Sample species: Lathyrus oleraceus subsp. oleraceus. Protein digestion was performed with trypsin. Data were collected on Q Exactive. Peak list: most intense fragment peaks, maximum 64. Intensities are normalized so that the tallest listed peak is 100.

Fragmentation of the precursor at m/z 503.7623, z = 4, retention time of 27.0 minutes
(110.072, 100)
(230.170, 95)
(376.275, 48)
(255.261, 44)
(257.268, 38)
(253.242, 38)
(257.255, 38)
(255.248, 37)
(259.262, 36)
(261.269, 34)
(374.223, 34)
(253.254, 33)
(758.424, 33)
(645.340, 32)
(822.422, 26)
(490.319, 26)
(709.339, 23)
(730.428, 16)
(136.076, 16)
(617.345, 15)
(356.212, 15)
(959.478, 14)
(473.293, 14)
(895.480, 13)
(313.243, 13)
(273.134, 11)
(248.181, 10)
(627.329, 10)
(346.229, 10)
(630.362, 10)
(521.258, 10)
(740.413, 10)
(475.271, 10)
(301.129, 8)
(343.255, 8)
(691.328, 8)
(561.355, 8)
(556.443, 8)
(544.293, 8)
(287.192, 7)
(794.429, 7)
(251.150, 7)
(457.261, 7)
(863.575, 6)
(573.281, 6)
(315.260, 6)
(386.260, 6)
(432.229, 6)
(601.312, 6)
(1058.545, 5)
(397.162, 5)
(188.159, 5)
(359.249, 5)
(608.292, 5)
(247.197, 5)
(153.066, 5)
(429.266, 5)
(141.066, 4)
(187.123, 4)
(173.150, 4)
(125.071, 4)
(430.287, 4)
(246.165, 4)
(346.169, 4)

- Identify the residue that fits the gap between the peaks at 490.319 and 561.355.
  The spacing of 71.036 matches alanine (A), whose residue mass is 71.037.

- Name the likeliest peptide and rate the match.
  (tmt)-GSM(ox)STIHYNTNANK(tmt) [99%]

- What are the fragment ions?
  [(376.275, "y1"), (490.319, "y2"), (561.355, "y3"), (287.192, "b1"), (374.223, "b2"), (521.258, "b3"), (608.292, "b4"), (709.339, "b5"), (822.422, "b6"), (959.478, "b7"), (359.249, "y1-NH3"), (473.293, "y2-NH3"), (356.212, "b2-H2O"), (457.261, "b3-CH4SO"), (544.293, "b4-CH4SO"), (645.340, "b5-CH4SO"), (691.328, "b5-H2O"), (758.424, "b6-CH4SO"), (895.480, "b7-CH4SO"), (1058.545, "b8-CH4SO"), (346.229, "a2"), (794.429, "a6"), (110.072, "immonium H"), (136.076, "immonium Y"), (230.170, "cleaved tag")]